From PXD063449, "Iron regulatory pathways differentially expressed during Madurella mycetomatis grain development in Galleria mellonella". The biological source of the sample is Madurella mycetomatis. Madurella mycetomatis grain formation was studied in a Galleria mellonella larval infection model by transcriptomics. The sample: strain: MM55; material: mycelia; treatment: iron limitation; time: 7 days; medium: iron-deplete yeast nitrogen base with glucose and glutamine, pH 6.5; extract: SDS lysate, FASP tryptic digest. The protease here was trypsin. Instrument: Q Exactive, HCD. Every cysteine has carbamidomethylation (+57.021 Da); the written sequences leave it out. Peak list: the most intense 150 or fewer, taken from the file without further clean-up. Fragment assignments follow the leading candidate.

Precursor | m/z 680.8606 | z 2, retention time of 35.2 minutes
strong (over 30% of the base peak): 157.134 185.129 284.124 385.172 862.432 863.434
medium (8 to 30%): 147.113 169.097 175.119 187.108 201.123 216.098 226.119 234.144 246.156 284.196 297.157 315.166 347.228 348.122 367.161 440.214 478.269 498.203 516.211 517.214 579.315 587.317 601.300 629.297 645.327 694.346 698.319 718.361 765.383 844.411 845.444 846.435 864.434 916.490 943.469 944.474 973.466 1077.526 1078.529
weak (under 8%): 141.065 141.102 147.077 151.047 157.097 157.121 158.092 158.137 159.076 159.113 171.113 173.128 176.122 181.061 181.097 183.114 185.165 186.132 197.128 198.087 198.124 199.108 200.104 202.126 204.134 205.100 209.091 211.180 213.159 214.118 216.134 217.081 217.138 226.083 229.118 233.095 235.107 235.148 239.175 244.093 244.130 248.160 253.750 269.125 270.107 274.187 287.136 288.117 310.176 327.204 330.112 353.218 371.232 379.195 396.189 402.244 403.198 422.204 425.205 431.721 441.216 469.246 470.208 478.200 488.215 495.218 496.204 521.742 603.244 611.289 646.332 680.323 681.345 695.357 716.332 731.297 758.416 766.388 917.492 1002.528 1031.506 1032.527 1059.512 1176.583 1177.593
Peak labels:
y1: 147.113
y2: 234.144
y3: 347.228
y4: 478.269
y5: 579.315
y6: 694.346
y7: 765.383
y8: 862.432
y8++: 431.721
y10: 1077.526
y11: 1176.583
b2: 185.129
b3: 284.196
b4: 371.232
y2-H2O: 216.134
y8-H2O: 844.411
y9-NH3: 973.466
y10-H2O: 1059.512
b4-H2O: 353.218
a2: 157.134
PA-CO internal: 141.102
VS-CO internal: 159.113
PA internal: 169.097
LS-CO internal: 173.128
LS-H2O internal: 183.114
IV-CO internal: 185.165
VS internal: 187.108
SQ-H2O internal: 198.087
QP-CO internal: 198.124
LS internal: 201.123
TM-CO internal: 205.100
IV internal: 213.159
SQ internal: 216.098
DT internal: 217.081
QP internal: 226.119
TM internal: 233.095
ADT-H2O internal: 270.107
PAD internal: 284.124
ADT internal: 288.117
QPA internal: 297.157
VSQ internal: 315.166
DTM-H2O internal: 330.112
DTM internal: 348.122
PADT internal: 385.172
PADTM internal: 516.211
PADTML internal: 629.297
a2 iso1: 158.137
b2 iso1: 186.132
LS internal iso1: 202.126
y2-H2O iso1: 217.138
y2 iso1: 235.148
PADTM internal iso1: 517.214
y7 iso1: 766.388
y8 iso1: 863.434
y8 iso2: 864.434
y10 iso1: 1078.529
y11 iso1: 1177.593
Matches:
1. AIVSQPADTMLSK - firm
Chemical formula: C58H101N15O20S; Monoisotopic mass: 1359.7068 Da; Bond coverage: 11 of 12; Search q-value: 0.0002; Protein's organism: Madurella mycetomatis; Precursor neutral mass: 1359.707 Da; Cleavage: one end was not made by the enzyme